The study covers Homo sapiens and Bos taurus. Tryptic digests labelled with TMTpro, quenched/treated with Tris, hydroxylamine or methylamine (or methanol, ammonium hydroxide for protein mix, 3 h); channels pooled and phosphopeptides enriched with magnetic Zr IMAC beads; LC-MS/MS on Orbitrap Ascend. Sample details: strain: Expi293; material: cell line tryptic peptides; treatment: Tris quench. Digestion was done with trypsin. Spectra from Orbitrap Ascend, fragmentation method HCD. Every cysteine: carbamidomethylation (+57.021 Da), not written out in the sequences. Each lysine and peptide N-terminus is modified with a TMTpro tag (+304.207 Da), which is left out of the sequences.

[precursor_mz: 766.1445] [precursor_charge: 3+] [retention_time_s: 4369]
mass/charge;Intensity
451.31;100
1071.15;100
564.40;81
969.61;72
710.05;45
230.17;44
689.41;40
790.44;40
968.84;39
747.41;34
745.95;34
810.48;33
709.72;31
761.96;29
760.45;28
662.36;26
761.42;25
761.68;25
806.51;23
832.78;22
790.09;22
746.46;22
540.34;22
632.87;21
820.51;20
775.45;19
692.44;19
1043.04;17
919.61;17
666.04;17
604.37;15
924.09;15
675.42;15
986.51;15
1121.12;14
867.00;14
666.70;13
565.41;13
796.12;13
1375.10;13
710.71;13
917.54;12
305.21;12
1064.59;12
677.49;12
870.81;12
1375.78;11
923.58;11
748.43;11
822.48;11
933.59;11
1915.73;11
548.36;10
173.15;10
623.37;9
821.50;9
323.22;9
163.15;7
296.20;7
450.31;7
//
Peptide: EKNVQGIIEILK
How sure: firm
Modifications: only the fixed ones
Calculated monoisotopic mass: 2295.4348 Da
Error: -10.0 ppm
Share of listed intensity explained: 31%
Backbone bonds with an ion: 8 of 11
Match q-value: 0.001
From protein: Leucine-rich PPR motif-containing protein, mitochondrial (LRPPRC, P42704)
Peak assignments: intact tag 305.21, y1 451.31, b4^2 540.34, y2 564.40, b5^2 604.37, b6^2 632.87, y3 677.49, b7^2 689.41, b8^2 745.95, y4 806.51, b9^2 810.48, y5 919.61, b11^2 923.58, b11^2 13C 924.09